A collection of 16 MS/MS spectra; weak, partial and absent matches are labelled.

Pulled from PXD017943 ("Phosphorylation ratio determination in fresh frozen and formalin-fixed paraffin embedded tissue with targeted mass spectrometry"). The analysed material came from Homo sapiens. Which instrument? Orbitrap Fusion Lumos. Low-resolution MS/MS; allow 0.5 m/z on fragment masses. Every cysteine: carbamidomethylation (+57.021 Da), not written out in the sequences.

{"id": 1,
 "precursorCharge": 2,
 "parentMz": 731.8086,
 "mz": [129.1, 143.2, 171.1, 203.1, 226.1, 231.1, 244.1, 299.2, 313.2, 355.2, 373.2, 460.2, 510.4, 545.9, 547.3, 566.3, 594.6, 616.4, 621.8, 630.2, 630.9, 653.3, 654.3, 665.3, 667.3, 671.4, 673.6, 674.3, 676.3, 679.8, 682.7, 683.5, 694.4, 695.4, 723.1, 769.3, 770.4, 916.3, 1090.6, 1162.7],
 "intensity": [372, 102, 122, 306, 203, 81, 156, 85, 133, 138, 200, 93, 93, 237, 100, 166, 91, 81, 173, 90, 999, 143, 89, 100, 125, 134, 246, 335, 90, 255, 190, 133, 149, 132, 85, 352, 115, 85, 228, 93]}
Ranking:
1) DKESSFPSKSS[Phospho]PS - 65%
2) DKESSFPSKS[Phospho]SPS - 25%
3) DKESSFPS[Phospho]KSSPS - 10%
Assigned peaks for the first candidate:
203.1  y2
226.1  b2-H2O
244.1  b2
355.2  b3-H2O
373.2  b3
460.2  b4
545.9  y10(2+)
547.3  b5
665.3  y12-H2O(2+)
671.4  y7-H3PO4
674.3  y12(2+)
676.3  b6-H2O
694.4  b6
723.1  parent-H2O(2+)
769.3  y7
770.4  y7 13C
916.3  y8
1090.6  y10
1162.7  b11-H3PO4

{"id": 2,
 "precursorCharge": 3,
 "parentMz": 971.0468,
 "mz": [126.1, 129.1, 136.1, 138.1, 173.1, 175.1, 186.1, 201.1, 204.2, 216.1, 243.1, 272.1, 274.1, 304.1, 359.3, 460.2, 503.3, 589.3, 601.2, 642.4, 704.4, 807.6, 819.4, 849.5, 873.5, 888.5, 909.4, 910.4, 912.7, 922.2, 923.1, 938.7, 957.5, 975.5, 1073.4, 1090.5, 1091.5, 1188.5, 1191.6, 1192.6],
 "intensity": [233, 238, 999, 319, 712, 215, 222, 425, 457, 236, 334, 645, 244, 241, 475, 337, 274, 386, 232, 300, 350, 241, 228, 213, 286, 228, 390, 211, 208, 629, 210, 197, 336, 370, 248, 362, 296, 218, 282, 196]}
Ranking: unassigned

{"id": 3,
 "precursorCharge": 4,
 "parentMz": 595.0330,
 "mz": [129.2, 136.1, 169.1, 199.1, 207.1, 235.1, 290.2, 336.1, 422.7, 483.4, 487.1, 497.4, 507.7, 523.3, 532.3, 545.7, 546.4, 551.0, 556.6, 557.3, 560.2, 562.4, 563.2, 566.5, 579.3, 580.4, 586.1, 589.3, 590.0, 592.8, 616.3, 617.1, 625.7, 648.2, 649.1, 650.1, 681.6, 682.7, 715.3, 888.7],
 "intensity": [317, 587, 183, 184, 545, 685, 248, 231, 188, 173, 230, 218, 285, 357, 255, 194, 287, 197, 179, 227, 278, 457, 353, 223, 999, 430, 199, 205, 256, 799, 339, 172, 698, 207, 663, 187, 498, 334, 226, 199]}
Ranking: no peptide assigned

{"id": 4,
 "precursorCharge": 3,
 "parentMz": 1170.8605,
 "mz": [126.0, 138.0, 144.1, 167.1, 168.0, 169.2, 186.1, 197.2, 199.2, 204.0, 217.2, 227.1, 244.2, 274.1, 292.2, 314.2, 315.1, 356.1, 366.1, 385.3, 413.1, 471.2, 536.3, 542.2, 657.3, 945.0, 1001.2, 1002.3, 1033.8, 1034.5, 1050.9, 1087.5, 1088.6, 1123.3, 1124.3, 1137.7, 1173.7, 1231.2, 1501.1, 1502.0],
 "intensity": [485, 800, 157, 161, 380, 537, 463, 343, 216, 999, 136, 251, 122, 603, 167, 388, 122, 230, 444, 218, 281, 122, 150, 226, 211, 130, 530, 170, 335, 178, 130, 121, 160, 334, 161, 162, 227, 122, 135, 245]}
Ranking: not identified

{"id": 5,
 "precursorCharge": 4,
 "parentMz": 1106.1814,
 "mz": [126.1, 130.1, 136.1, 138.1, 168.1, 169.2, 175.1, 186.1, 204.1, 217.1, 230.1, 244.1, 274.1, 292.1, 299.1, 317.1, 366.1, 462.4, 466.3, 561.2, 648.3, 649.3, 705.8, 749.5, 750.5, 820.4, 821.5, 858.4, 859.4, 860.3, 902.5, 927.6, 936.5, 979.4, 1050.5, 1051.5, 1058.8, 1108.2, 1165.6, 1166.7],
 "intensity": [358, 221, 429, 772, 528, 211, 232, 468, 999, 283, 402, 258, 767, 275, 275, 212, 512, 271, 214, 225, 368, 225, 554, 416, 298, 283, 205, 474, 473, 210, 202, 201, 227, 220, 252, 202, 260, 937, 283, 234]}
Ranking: no peptide assigned

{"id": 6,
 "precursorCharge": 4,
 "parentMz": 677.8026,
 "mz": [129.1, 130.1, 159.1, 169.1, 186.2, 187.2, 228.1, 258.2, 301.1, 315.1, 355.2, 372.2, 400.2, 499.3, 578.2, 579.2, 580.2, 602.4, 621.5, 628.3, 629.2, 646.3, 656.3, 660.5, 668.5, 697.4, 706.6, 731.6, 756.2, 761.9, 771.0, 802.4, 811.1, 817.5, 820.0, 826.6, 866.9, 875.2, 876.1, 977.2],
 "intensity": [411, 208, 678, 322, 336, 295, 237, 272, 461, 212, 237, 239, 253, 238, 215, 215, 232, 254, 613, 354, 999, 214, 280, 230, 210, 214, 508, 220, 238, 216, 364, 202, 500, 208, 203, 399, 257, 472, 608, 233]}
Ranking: no confident match

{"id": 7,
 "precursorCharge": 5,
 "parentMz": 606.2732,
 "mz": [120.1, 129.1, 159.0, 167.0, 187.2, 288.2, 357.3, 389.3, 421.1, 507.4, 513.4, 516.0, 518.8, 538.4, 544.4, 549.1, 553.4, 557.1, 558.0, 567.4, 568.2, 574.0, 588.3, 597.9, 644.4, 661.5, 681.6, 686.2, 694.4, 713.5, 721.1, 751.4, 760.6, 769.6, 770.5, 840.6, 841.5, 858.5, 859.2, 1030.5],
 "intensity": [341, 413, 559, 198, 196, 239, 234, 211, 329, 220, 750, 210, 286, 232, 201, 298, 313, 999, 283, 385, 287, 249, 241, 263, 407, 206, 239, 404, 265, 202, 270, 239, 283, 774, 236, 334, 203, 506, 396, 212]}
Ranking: unknown

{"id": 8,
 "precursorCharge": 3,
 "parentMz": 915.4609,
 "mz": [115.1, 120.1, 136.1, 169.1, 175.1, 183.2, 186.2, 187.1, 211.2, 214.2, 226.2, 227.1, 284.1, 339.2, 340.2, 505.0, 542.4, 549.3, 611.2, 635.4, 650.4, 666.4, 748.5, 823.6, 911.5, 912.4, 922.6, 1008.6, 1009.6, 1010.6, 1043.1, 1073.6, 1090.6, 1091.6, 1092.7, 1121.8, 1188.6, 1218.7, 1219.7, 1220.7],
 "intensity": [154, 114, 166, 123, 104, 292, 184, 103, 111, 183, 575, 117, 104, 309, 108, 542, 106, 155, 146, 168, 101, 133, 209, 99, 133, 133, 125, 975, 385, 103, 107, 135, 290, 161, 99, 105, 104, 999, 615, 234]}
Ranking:
1) NVSQLS[Phospho]PDGPLPQLPLPYINSSATR - 95%
Share of listed intensity explained: 64%
Stretches of unproven order: N1-V2, S3-L5, S6-D8, G9-L11, P12-Q13, N20-T24
Assigned peaks:
136.1  imm(Y)
175.1  y1
186.2  a2
214.2  b2
284.1  b3-NH3
505.0  y9(2+)
542.4  b5
635.4  y6
666.4  y12(2+)
748.5  y7
911.5  y8
912.4  y17(2+)
1008.6  y9
1009.6  y9 13C
1090.6  b11-H3PO4
1091.6  b11-H3PO4 13C
1121.8  y10
1188.6  b11
1218.7  y11
1219.7  y11 13C

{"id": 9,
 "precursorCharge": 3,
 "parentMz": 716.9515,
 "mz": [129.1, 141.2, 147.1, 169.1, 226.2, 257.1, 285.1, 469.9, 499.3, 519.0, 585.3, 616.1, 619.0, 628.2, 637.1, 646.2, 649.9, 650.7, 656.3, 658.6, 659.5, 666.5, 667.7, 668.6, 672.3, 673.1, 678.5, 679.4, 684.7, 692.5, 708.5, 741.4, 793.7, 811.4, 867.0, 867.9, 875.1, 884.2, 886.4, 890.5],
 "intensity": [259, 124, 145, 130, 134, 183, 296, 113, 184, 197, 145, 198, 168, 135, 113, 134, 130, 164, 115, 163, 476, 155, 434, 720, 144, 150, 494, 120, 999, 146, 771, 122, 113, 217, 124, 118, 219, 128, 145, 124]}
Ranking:
1) HFYSSSES[Phospho]EEEEESHKK - 40%
2) HFYS[Phospho]SSESEEEEESHKK - 20%
3) HFYSS[Phospho]SESEEEEESHKK - 15%
4) HFYSSS[Phospho]ESEEEEESHKK - 10%
Assigned peaks for the first candidate:
129.1  y1-H2O
147.1  y1
257.1  a2
285.1  b2
499.3  y4
656.3  y10(2+)
668.6  b16(3+)
684.7  parent-H3PO4(3+)
886.4  y7

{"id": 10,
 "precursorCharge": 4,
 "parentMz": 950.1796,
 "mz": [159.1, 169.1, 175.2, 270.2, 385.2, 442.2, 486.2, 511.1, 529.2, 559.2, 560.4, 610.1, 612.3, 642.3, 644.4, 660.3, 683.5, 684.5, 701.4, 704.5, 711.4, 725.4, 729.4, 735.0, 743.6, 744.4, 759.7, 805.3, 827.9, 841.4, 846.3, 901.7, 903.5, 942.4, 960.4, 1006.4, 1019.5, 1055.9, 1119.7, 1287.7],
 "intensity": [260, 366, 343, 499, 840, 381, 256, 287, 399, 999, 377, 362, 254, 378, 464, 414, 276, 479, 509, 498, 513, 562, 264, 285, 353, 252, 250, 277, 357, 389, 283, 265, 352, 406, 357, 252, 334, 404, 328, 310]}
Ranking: unidentified

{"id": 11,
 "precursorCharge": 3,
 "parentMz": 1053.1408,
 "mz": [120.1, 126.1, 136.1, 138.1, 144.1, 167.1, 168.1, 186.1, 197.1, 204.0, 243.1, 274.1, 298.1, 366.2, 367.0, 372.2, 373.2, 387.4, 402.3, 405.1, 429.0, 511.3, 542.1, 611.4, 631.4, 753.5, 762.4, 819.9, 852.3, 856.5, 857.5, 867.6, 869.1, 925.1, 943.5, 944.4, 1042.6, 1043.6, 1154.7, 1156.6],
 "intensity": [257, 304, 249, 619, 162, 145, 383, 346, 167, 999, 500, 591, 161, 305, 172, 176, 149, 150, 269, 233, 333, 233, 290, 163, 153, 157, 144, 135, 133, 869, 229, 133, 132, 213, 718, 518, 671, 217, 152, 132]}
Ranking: unassigned

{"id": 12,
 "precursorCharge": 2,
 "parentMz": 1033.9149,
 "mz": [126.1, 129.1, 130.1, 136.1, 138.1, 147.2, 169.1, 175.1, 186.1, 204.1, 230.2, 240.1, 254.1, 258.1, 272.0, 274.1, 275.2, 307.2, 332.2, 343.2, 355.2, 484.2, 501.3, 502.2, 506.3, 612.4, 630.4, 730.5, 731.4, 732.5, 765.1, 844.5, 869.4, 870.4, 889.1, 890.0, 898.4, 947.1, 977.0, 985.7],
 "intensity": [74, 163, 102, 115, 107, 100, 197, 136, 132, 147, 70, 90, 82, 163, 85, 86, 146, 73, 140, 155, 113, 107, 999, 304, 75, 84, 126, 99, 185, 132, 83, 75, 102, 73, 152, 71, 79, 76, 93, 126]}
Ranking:
1) SSPAYCTSS[Phospho]SDITEPEQK - 25%
2) SSPAYCTSSS[Phospho]DITEPEQK - 25%
3) SSPAYCTS[Phospho]SSDITEPEQK - 25%
4) SSPAYCT[Phospho]SSSDITEPEQK - 20%
Assigned peaks for the first candidate:
129.1  y1-H2O
136.1  imm(Y)
147.2  y1
175.1  b2
254.1  b3-H2O
258.1  y2-NH3
275.2  y2
343.2  b4
484.2  y4-NH3
501.3  y4
502.2  y4 13C
506.3  b5
630.4  y5
731.4  y6
844.5  y7
947.1  y16(2+)

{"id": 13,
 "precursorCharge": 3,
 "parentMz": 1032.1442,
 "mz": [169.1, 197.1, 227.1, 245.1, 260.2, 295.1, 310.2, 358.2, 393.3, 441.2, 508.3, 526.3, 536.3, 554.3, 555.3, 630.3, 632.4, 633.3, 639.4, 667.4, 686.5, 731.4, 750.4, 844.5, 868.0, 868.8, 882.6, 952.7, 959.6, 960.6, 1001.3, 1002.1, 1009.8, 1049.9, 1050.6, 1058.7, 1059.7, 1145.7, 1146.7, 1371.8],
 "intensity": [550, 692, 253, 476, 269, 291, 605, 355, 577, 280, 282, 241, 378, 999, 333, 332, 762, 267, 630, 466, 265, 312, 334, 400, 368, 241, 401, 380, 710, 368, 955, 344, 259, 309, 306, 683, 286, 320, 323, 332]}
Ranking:
1) EDLPVITIDPAS[Phospho]PQS[Phospho]PESVDLVNEELK - 95%
Share of listed intensity explained: 67%
Stretches of unproven order: E1-D2, P4-V5, T7-I8, P10-S12, P13-S15, P16-E17, S18-V19, N23-E25, L26-K27
Assigned peaks:
227.1  b2-H2O
245.1  b2
260.2  y2
358.2  b3
441.2  b8(2+)
526.3  a5
536.3  b5-H2O
554.3  b5
555.3  b5 13C
632.4  y5
633.3  y5 13C
667.4  b6
686.5  y12(2+)
731.4  y6
750.4  b7-H2O
844.5  y7
882.6  y15(2+)
952.7  y17-H3PO4(2+)
959.6  y8
960.6  y8 13C
1001.3  y17(2+) or y18-H3PO4(2+)
1009.8  b18-H2O(2+)
1049.9  y18(2+)
1058.7  y9 or y19-H3PO4(2+)
1145.7  y10
1146.7  b11-H2O
1371.8  y12

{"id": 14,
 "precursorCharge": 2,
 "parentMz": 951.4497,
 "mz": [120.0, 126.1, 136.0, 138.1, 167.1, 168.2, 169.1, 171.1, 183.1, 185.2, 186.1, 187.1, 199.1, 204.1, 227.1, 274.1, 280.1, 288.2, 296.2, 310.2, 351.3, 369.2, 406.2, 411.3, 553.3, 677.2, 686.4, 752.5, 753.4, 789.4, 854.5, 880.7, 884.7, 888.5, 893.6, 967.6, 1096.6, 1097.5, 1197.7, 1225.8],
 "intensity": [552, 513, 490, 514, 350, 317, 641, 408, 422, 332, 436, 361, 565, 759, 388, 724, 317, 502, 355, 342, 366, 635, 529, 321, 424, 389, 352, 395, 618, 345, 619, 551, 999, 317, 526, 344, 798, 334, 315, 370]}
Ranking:
1) TPTS[Phospho]PLEELTSLFSSGR - 70%
2) TPT[Phospho]SPLEELTSLFSSGR - 20%
3) T[Phospho]PTSPLEELTSLFSSGR - 5%
Assigned peaks for the first candidate:
120.0  imm(F)
171.1  a2
199.1  b2
369.2  b4-H3PO4
406.2  y4
553.3  y5
677.2  b6
753.4  y7
854.5  y8
967.6  y9
1096.6  y10
1097.5  y10 13C
1225.8  y11

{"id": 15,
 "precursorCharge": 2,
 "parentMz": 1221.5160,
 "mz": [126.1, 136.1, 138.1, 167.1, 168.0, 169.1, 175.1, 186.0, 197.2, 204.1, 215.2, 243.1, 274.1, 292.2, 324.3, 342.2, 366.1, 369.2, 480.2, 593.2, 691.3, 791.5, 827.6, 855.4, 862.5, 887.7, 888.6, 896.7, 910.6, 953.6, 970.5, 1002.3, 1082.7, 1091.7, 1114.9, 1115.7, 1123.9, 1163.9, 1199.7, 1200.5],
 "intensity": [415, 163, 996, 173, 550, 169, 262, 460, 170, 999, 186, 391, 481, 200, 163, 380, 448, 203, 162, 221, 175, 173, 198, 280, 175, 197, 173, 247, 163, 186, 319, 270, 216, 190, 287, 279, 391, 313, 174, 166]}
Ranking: unidentified

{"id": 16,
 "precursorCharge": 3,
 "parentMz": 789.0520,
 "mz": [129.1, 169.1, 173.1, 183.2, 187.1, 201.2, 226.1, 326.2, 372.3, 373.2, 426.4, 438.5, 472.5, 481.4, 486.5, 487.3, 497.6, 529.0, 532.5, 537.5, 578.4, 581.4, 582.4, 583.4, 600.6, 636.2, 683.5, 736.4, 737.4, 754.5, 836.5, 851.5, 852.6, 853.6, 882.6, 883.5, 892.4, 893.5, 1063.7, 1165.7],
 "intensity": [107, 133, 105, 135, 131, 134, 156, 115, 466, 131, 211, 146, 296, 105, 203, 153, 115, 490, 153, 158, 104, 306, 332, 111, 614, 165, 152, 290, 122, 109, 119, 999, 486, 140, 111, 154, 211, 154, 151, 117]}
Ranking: none found